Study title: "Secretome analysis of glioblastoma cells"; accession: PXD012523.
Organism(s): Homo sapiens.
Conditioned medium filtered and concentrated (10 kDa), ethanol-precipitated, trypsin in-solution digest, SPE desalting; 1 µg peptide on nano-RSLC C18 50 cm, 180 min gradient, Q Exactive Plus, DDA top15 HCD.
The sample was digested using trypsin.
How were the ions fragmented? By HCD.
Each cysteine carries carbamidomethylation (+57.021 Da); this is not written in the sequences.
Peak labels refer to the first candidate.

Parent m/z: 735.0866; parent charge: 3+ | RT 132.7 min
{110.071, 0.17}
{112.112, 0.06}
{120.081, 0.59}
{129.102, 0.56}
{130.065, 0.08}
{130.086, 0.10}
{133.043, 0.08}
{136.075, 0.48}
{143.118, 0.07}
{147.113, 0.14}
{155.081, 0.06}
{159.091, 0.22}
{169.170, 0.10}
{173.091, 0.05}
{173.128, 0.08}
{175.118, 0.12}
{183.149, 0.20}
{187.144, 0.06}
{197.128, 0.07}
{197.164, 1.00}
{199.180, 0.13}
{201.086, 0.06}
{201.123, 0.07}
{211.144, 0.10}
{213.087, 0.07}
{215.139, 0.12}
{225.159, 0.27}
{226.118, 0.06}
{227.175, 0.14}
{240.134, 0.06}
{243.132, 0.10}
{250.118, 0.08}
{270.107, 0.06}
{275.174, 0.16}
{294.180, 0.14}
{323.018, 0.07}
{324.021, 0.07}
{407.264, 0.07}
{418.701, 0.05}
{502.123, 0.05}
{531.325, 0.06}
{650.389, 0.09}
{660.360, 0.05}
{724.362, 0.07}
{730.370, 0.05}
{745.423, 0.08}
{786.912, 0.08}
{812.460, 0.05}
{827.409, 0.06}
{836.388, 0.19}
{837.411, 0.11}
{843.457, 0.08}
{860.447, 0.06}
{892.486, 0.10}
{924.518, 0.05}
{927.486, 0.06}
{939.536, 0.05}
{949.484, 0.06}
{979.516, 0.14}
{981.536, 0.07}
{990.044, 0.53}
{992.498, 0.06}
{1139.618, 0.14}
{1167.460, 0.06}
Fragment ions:
ion	m/z
Imm-F	120.081
y1-18	129.102
y1-17	130.086
Imm-Y	136.075
y1	147.113
internal LT-28	187.144
internal VP	197.128
a2	197.164
internal IL-28	199.180
internal LT	215.139
b2	225.159
internal IL	227.175
internal EI	243.132
y2	294.180
y3	407.264
y6	812.460
y7	927.486
y16-17(2+)	981.536
y16(2+)	990.044
Putative IDs:
#1 [Delta:H(2)C(2)]-VVPVRLDLTEKDYEILFK | 35%